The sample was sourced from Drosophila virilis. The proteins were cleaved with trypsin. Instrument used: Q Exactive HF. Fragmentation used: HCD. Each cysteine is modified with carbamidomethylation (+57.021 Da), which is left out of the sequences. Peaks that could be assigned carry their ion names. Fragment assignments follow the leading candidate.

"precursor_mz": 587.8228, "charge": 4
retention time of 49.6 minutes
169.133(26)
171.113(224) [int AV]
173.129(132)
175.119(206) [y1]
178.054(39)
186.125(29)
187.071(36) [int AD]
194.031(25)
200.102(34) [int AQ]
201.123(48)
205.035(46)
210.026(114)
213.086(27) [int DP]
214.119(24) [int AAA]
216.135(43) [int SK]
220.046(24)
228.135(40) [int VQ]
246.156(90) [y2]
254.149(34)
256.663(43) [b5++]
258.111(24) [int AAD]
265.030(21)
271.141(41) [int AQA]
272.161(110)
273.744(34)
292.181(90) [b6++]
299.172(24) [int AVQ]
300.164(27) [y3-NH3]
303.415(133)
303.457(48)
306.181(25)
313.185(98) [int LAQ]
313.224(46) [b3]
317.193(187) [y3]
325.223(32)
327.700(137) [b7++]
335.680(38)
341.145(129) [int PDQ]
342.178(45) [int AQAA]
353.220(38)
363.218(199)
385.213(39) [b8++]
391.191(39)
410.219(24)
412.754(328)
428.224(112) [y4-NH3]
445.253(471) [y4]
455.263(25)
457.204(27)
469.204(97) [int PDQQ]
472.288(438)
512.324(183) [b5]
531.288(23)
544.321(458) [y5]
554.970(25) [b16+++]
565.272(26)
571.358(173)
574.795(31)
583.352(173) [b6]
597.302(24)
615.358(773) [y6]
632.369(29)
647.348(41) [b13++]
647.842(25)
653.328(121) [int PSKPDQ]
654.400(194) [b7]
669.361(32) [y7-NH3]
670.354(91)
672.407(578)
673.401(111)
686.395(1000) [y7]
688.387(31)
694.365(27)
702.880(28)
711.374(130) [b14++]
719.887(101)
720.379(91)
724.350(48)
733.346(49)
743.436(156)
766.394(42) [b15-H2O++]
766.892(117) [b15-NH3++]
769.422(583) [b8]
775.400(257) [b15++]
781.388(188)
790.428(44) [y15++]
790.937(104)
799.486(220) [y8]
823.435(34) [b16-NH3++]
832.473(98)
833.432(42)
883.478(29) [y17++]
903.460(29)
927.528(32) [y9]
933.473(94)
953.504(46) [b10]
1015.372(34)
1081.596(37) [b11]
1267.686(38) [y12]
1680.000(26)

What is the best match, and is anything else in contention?
KLAQAAADPSKPDQQLAAVQAAR [high]

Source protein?
Importin subunit alpha (Dvir\GJ10266, B4M4B9), residues 69 to 91.